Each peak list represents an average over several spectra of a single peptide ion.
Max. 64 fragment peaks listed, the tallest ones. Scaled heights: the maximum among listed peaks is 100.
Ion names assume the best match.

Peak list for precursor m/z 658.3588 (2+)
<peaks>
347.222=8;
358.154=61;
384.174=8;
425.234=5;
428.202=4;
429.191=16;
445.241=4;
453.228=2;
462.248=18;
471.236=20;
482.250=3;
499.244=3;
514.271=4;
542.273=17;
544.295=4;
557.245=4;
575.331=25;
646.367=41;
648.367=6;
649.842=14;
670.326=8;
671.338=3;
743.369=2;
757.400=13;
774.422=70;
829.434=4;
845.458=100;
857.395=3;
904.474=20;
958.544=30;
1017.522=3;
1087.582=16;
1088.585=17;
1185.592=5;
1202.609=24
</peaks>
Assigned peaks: y3+ (347.222); b3+ (358.154); int. QAID (428.202); int. DELA (429.191); b4-H2O+ (453.228); y4+ (462.248); b4+ (471.236); a5+ (514.271); b5+ (542.273); y10++ (544.295); y5+ (575.331); y6+ (646.367); precursor-NH3++ (649.842); b6+ (670.326); b6+ M+1 (671.338); y7-NH3+ (757.400); y7+ (774.422); y8+ (845.458); y9+ (958.544); y10+ (1087.582); y10+ M+1 (1088.585); y11-NH3+ (1185.592); y11+ (1202.609)
Top hit: IDELAQAIDTVK
Est. probability: 0.99
Alternative assignments: none
Modified residues: none
Elemental formula: C57H98N14O21
Calculated mass: 1314.7031 Da
Share of listed intensity explained: 88%
Bond coverage: 9 of 11
Residues the ladder does not order: T10-K12

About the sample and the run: Sample origin: Zea mays. The fragments were produced by CID.